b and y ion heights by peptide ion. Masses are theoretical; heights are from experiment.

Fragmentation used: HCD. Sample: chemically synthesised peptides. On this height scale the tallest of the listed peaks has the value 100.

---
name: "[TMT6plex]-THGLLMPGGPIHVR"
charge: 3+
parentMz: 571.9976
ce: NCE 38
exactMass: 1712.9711
mz: [175.119, 206.127, 234.642, 263.153, 274.187, 311.195, 319.695, 331.218, 339.706, 368.217, 376.237, 411.246, 416.743, 468.277, 524.330, 525.298, 621.383, 638.382, 678.405, 735.426, 751.466, 832.479, 882.507, 963.519, 1076.603]
intensity: [11, 1, 21, 63, 6, 5, 78, 6, 7, 5, 20, 11, 30, 9, 5, 62, 11, 70, 13, 38, 32, 100, 6, 9, 2]
assignment: ["y1", "y3^2", "b2^2", "b3^2", "y2", "y5^2", "b4^2", "b1", "y6^2", "y7^2", "b5^2", "y3", "y8^2", "b2", "y4", "b3", "y5", "b4", "y6", "y7", "b5", "y8", "b6", "y9", "y10"]

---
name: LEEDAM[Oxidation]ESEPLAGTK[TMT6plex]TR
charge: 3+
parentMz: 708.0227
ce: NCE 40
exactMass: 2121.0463
mz: [175.119, 243.134, 276.167, 372.177, 396.250, 431.769, 487.203, 488.311, 536.837, 601.359, 633.424, 644.875, 709.396, 734.472, 782.914, 791.494, 818.432, 862.531, 875.946, 975.615, 1072.668, 1201.710, 1288.742, 1417.785]
intensity: [23, 40, 4, 3, 6, 8, 2, 4, 100, 18, 2, 41, 34, 2, 3, 16, 2, 23, 3, 9, 58, 7, 13, 6]
assignment: ["y1", "b2", "y2", "b3", "y5^2", "y6^2", "b4", "y7^2", "y8^2", "y9^2", "y3", "y10^2", "y11^2", "y4", "y12^2", "y5", "y13^2", "y6", "y14^2", "y7", "y8", "y9", "y10", "y11"]

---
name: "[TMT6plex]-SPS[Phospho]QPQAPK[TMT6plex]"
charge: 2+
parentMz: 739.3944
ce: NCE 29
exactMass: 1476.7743
mz: [317.202, 376.276, 385.242, 473.328, 544.366, 581.297, 709.312, 769.477, 897.536, 934.423, 1005.460, 1161.587]
intensity: [100, 7, 7, 84, 14, 10, 10, 80, 23, 6, 15, 16]
assignment: ["b1", "y1", "y5^2", "y2", "y3", "y8^2", "b4", "y5", "y6", "b6", "b7", "y8"]

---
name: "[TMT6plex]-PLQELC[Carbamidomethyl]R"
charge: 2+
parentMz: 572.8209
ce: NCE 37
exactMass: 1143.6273
mz: [175.119, 327.223, 335.150, 440.307, 448.234, 568.366, 577.276, 697.408, 705.335, 810.492, 818.419]
intensity: [83, 2, 11, 37, 41, 46, 11, 100, 15, 37, 13]
assignment: ["y1", "b1", "y2", "b2", "y3", "b3", "y4", "b4", "y5", "b5", "y6"]

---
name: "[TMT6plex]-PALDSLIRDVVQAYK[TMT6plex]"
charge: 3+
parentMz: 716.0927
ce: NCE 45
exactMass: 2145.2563
mz: [376.276, 398.260, 511.344, 539.339, 605.853, 610.376, 626.371, 655.388, 713.403, 738.435, 760.954, 826.487, 837.503, 939.571, 1051.599, 1210.699]
intensity: [95, 57, 22, 52, 16, 57, 100, 13, 77, 34, 33, 68, 32, 19, 14, 10]
assignment: ["y1", "b2", "b3", "y2", "b9^2", "y3", "b4", "b10^2", "b5", "y4", "y11^2", "b6", "y5", "b7", "y7", "b9"]

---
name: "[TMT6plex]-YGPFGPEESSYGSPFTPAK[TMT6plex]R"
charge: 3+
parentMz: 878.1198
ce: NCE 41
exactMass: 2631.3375
mz: [175.119, 350.737, 393.234, 450.255, 523.321, 532.377, 547.308, 566.837, 595.348, 676.880, 694.376, 700.467, 720.396, 751.398, 763.912, 801.514, 828.433, 948.583, 969.992, 977.493, 1045.636, 1106.536, 1189.689, 1193.568, 1280.600, 1352.752, 1526.816]
intensity: [33, 10, 51, 59, 29, 4, 7, 7, 10, 6, 60, 41, 5, 100, 7, 8, 4, 8, 6, 26, 41, 11, 20, 4, 6, 5, 4]
assignment: ["y1", "y4^2", "b1", "b2", "y7^2", "y2", "b3", "y8^2", "y9^2", "y10^2", "b4", "y4", "y11^2", "b5", "y12^2", "y5", "y13^2", "y6", "y16^2", "b7", "y7", "b8", "y9", "b9", "b10", "y10", "y12"]

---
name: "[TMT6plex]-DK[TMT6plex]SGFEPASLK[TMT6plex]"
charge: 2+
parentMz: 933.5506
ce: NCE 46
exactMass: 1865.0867
mz: [345.197, 376.276, 489.360, 497.292, 561.813, 576.392, 610.340, 647.429, 689.374, 702.455, 744.482, 789.487, 846.509, 873.524, 993.577, 1077.614, 1122.620, 1290.709]
intensity: [49, 100, 24, 5, 10, 26, 8, 6, 4, 21, 49, 12, 21, 4, 18, 4, 19, 4]
assignment: ["b1", "y1", "y2", "b5^2", "b6^2", "y3", "b7^2", "y4", "b9^2", "b2", "y5", "b3", "b4", "y6", "b5", "y8", "b6", "b8"]

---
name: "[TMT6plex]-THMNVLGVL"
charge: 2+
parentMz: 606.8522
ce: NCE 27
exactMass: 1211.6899
mz: [231.170, 357.184, 401.276, 406.718, 463.260, 468.277, 491.771, 541.305, 599.317, 713.360, 812.429, 925.513, 982.534]
intensity: [3, 19, 2, 43, 20, 1, 100, 22, 2, 2, 7, 5, 6]
assignment: ["y2", "b4^2", "y4", "b5^2", "b6^2", "b2", "b7^2", "b8^2", "b3", "b4", "b5", "b6", "b7"]